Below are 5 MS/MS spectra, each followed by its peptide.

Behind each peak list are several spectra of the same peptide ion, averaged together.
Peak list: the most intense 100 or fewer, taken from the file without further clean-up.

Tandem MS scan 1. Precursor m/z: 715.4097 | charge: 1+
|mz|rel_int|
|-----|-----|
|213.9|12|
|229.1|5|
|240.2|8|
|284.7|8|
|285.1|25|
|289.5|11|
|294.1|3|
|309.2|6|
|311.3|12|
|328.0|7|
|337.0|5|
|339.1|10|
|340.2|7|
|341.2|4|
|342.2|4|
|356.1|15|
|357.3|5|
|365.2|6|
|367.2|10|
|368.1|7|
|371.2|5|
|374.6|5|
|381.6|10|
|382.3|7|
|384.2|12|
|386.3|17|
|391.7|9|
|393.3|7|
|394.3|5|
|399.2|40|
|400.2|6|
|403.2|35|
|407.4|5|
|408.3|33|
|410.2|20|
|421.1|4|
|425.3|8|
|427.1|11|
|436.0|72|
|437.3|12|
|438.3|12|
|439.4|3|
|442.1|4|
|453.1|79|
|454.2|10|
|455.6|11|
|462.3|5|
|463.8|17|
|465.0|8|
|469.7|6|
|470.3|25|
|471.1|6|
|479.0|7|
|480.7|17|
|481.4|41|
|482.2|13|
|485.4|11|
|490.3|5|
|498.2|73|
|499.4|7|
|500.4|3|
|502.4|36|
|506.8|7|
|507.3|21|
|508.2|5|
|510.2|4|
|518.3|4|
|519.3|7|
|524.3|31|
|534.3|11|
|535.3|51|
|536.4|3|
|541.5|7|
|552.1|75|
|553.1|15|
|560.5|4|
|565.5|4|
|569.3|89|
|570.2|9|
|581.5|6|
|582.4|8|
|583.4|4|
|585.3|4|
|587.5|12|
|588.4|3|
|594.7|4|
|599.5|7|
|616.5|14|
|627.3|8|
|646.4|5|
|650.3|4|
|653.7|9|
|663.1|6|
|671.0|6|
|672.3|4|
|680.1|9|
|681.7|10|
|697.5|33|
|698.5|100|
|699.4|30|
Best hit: VNVNAAK, 99%
Elemental formula: C30H54N10O10 | Intensity explained: 25% | Organism: Escherichia coli
Fragment assignments:
  285.1 a3
  399.2 a4
  403.2 y4
  427.1 b4
  470.3 a5
  498.2 b5
  499.4 b5+i
  502.4 y5
  569.3 b6
  570.2 b6+i
  697.5 parent-H2O

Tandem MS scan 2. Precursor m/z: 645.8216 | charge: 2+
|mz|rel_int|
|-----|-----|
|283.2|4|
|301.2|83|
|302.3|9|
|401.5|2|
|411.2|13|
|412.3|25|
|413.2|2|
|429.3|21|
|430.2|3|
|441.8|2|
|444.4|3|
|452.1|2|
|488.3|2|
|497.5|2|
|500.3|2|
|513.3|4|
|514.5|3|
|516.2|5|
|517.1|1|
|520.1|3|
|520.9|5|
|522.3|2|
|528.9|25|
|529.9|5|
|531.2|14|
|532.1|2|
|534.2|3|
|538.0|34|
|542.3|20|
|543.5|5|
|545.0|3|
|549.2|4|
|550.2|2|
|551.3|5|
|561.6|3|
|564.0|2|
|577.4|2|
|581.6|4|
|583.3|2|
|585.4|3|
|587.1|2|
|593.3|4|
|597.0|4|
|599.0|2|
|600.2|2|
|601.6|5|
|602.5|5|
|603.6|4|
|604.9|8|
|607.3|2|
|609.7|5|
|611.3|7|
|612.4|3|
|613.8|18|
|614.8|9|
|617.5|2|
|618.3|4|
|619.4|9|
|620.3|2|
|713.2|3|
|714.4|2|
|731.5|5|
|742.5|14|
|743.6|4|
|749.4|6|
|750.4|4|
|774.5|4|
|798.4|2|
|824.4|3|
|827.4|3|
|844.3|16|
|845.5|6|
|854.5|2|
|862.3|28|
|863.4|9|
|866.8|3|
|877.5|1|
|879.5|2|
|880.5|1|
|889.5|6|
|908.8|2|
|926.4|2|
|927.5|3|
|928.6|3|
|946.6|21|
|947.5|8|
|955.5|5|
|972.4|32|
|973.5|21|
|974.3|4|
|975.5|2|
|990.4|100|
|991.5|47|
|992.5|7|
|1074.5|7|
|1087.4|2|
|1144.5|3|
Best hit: SEQGM[+15.9949]SLLQPGK, 99%
Elemental formula: C53H91N15O20S | Intensity explained: 70% | Organism: Escherichia coli
Fragment assignments:
  283.2 y3-H2O
  301.2 y3
  411.2 y4-H2O
  412.3 y4-NH3
  413.2 y4-NH3+i
  429.3 y4
  430.2 y4+i
  528.9 y10-H2O²⁺
  531.2 b5-H2O
  538.0 y10²⁺
  542.3 y5
  549.2 b5
  550.2 b5+i
  618.3 b6-H2O
  742.5 y7
  743.6 y7+i
  749.4 b7
  750.4 b7+i
  844.3 b8-H2O
  862.3 b8
  863.4 b8+i
  889.5 y8
  946.6 y9
  947.5 y9+i
  972.4 b9-H2O
  973.5 b9-H2O+i
  990.4 b9
  991.5 b9+i
  1074.5 y10
  1144.5 b11

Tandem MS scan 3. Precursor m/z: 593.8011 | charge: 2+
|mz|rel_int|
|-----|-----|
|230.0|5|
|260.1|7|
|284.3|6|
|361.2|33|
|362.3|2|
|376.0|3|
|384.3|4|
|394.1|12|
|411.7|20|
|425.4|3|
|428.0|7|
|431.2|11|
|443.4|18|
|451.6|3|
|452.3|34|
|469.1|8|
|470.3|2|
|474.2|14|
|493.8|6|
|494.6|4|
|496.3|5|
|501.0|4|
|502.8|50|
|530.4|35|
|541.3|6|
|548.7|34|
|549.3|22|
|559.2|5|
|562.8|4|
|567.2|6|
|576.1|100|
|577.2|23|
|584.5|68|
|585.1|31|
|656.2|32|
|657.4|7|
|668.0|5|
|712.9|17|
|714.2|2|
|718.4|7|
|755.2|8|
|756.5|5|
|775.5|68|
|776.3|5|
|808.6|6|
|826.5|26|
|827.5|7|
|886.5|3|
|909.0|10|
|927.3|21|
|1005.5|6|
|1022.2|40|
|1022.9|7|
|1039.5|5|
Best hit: Q[-17.0265]ATQGDELTIK, 99%
Elemental formula: C50H83N13O20 | Intensity explained: 44% | Organism: Escherichia coli
Fragment assignments:
  260.1 y2
  361.2 y3
  362.3 y3+i
  394.1 b4-H2O
  443.4 y8-H2O²⁺
  452.3 y8²⁺
  469.1 b5
  470.3 b5+i
  474.2 y4
  502.8 y9²⁺
  567.2 b6-NH3
  584.5 parent-H2O²⁺
  718.4 y6
  775.5 y7
  826.5 b8
  827.5 b8+i
  886.5 y8-NH3
  927.3 b9

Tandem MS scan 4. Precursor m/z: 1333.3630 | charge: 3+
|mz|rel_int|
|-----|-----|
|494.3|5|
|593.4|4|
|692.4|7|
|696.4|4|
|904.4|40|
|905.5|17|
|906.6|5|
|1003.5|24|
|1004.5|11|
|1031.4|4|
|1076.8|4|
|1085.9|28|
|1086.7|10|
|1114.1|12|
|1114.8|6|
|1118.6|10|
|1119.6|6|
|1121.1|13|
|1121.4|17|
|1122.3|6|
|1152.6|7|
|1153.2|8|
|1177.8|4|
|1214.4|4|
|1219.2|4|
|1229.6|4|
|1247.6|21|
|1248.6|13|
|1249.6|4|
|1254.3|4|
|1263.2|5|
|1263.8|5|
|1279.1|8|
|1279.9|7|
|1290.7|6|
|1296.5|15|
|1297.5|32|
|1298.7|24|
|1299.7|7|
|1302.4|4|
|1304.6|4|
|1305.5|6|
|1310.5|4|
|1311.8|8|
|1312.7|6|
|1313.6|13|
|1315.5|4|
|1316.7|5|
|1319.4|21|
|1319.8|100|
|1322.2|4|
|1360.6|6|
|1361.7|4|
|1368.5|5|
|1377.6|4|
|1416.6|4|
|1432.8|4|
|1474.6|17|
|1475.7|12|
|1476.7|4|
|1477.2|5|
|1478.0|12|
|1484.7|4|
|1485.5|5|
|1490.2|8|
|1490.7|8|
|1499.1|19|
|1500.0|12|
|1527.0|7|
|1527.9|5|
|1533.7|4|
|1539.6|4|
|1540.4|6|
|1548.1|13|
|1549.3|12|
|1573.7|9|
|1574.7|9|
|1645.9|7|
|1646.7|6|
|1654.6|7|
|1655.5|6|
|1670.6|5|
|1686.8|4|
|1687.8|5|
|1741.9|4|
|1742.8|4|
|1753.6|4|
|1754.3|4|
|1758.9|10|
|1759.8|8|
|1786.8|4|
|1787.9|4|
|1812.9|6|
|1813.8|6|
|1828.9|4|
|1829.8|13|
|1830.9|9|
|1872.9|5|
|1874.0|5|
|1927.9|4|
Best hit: [+42.0106]-SLVSDDKKDTGTIEIIAPLSGEIVNIEDVPDVVFAEK, 95%
Elemental formula: C177H289N41O63 | Intensity explained: 45% | Organism: Escherichia coli
Fragment assignments:
  494.3 y4
  593.4 y5
  692.4 y6
  904.4 y8
  905.5 y8+i
  1003.5 y9
  1004.5 y9+i
  1085.9 y20²⁺
  1114.1 y31³⁺
  1118.6 y10
  1119.6 y10+i
  1121.4 y21²⁺
  1177.8 y22²⁺
  1229.6 y11-H2O
  1247.6 y11
  1248.6 y11+i
  1319.8 b25²⁺
  1360.6 y12
  1361.7 y12+i
  1474.6 y13
  1475.7 y13+i
  1484.7 y28²⁺
  1548.1 b29²⁺
  1573.7 y14
  1574.7 y14+i
  1670.6 y31²⁺
  1686.8 y15
  1687.8 y15+i
  1872.9 y17
  1874.0 y17+i

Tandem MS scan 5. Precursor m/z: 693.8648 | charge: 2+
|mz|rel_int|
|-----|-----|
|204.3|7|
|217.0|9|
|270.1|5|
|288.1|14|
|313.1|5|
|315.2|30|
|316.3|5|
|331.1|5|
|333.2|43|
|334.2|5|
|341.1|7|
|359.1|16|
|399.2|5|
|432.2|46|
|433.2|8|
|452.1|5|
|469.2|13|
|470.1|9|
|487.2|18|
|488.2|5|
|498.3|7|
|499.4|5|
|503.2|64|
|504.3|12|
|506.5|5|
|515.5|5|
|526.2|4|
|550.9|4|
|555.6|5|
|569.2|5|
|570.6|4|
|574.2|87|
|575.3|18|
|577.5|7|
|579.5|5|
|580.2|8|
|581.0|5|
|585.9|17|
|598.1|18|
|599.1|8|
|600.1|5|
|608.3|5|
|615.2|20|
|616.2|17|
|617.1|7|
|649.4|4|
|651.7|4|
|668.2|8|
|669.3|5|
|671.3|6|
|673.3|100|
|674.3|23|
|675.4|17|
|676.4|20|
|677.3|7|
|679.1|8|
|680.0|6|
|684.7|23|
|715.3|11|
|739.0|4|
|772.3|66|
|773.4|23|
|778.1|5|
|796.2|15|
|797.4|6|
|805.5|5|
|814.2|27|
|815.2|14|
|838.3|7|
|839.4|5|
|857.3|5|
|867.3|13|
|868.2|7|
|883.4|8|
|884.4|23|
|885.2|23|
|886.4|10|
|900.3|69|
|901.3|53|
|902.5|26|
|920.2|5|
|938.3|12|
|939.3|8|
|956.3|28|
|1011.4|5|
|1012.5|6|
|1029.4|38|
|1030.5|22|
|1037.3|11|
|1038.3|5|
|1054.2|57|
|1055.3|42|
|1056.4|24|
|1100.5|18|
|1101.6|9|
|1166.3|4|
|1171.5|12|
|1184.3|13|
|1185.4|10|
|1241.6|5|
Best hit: TDAAQQVVAAVEGK, 99%
Elemental formula: C58H99N17O22 | Intensity explained: 51% | Organism: Escherichia coli
Fragment assignments:
  217.0 b2
  270.1 b3-H2O
  288.1 b3
  331.1 a4
  333.2 y3
  341.1 b4-H2O
  359.1 b4
  432.2 y4
  433.2 y4+i
  469.2 b5-H2O
  487.2 b5
  488.2 b5+i
  503.2 y5
  504.3 y5+i
  574.2 y6
  575.3 y6+i
  585.9 y12²⁺
  598.1 b6-NH3
  599.1 b6-NH3+i
  615.2 b6
  673.3 y7
  674.3 y7+i
  684.7 parent-H2O²⁺
  772.3 y8
  773.4 y8+i
  867.3 b9-NH3
  868.2 b9-NH3+i
  883.4 y9-NH3
  884.4 b9
  900.3 y9
  938.3 b10-NH3
  939.3 b10-NH3+i
  1011.4 y10-NH3

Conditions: The biological source of the sample is Escherichia coli. The spectra were recorded with CID fragmentation. MS2 resolution: low (0.5 m/z tolerance).